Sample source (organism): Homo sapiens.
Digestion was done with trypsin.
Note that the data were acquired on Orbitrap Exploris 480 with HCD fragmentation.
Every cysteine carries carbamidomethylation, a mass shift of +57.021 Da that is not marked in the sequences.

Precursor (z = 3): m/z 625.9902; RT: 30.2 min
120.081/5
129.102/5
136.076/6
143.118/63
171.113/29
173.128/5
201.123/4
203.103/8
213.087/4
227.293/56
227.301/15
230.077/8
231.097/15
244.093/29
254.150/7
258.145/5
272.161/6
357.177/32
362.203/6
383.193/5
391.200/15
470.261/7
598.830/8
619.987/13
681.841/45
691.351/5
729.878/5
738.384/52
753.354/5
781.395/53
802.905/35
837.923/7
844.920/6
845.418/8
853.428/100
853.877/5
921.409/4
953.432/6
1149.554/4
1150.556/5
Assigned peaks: 362.203 = y3 +SQK | 753.354 = y6 +SW(kyn)N | 953.432 = y8 +AE | 1149.554 = y10 +PV | 681.841 = y12++ +GR | 738.384 = y13++ +L | 802.905 = y14++ +E | 853.428 = y15++ +T | 171.113 = b2 +AV | 272.161 = b3 +T | 129.102 = y1-H2O | 258.145 = y2-NH3 | 729.878 = y13-NH3++ | 844.920 = y15-NH3++ | 254.150 = b3-H2O | 383.193 = b4-H2O | 143.118 = a2 | 619.987 = p-H2O+++ | 173.128 = int(VT-CO) | 201.123 = int(VT) | 203.103 = int(TE-CO) | 213.087 = int(TE-H2O) | 231.097 = int(TE) | 845.418 = y15-NH3++ M+1 | 1150.556 = y10 M+1
Assignment: AVTELGRPVAESW(kyn)NSQK
How sure: 0.85
Next best: something unlisted (0.15)
Mods: oxidation to kynurenine on W13 | Molecular formula: C80H130N24O28 | Monoisotopic mass: 1874.9486 Da | Backbone bonds with an ion: 8 of 16 | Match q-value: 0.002 | Source protein: HLA class II histocompatibility antigen, DR beta 3 chain (HLA-DRB3, P79483) | Location: 78-94 | Precursor neutral mass: 1874.949 Da